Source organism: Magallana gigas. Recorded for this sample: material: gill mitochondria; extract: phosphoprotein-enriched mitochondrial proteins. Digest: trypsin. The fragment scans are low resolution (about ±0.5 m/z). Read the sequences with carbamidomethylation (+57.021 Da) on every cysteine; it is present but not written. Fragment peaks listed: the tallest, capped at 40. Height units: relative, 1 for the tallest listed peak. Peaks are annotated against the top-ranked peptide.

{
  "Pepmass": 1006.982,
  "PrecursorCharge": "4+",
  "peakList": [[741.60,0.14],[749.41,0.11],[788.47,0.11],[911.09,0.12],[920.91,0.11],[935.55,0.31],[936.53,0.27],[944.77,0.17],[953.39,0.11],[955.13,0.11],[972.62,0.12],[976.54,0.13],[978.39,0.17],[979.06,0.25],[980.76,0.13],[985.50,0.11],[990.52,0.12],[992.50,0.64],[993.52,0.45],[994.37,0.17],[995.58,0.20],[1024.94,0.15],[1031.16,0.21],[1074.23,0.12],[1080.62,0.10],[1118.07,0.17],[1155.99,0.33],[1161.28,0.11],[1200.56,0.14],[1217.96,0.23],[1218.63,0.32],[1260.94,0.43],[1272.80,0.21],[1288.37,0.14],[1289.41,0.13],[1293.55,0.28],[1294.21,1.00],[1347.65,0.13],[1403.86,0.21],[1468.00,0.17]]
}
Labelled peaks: b12++ 741.60 | y6 788.47 | y7 935.55 | b24+++ 955.13 | y8 992.50 | y8 isotope 993.52 | b17-H2O++ 995.58 | b29+++ 1118.07 | b30+++ 1155.99 | b10-NH3 1200.56 | b33+++ 1293.55
Suggested sequence: WVHPEIDNPEYTPDSNLYKYDDIGAVGFDLWQVK isolated at M+1 [uncertain] or WVHPEIDNPEYTPDSN[Deamidated]LYKYDDIGAVGFDLWQVK [outside chance] or WVHPEIDN[Deamidated]PEYTPDSNLYKYDDIGAVGFDLWQVK [outside chance]